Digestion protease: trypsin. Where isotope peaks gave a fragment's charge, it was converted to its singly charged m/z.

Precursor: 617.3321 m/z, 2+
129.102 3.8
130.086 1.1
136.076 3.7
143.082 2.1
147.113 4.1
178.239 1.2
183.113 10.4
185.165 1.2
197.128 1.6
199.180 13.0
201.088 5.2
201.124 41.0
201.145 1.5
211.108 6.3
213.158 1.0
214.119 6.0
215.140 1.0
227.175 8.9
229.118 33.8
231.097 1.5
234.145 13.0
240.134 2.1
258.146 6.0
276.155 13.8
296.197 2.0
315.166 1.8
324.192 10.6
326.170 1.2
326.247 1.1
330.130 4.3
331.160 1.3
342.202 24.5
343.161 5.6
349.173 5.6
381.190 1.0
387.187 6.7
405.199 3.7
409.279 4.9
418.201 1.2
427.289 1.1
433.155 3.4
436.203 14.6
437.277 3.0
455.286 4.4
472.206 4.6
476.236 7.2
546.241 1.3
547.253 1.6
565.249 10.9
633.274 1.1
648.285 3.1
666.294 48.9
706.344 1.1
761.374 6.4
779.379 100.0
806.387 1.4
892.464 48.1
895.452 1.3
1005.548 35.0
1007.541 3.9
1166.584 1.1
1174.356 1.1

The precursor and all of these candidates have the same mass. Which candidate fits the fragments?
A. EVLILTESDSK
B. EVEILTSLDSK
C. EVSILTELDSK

The answer is A. b and y ions matched in the spectrum: 12 for A, 5 for B and 5 for C.

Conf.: 0.99
Fragment assignments: 129.102 is y1-H2O; 130.086 is y1-NH3; 147.113 is y1; 185.165 is internal-VL-CO; 197.128 is internal-LT-H2O; 199.180 is internal-LI-CO; 201.124 is a2; 211.108 is b2-H2O; 213.158 is internal-VL; 215.140 is internal-LT; 227.175 is internal-LI; 229.118 is b2; 231.097 is internal-TE; 234.145 is y2; 324.192 is b3-H2O; 331.160 is y3-H2O; 342.202 is b3; 349.173 is y3; 381.190 is y7-H2O++; 427.289 is a4; 433.155 is internal-TESD; 436.203 is y4; 437.277 is b4-H2O; 455.286 is b4; 565.249 is y5; 648.285 is y6-H2O; 666.294 is y6; 761.374 is y7-H2O; 779.379 is y7; 892.464 is y8; 1005.548 is y9